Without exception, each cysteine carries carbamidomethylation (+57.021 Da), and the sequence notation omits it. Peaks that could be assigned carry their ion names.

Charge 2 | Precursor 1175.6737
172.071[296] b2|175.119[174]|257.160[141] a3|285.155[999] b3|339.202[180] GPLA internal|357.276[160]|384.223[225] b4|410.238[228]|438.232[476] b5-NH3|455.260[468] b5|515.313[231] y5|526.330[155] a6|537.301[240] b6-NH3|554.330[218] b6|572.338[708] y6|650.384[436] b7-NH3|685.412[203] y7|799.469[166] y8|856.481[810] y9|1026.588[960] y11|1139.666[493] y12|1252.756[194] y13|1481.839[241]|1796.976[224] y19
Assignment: GNLVAVISDGTAILGLGNLGPLASK [99%]
Modifications: none
Molecular formula: C104H180N28O33
Precursor mass error: +2.6 ppm
Bond coverage: 13 of 24
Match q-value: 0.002
Order not fixed by the main ion series: G1-N2, I7-A12, G15-L16, P21-K25

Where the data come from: The proteins were cleaved with trypsin. For these measurements the instrument was Q Exactive and fragmentation was done by HCD.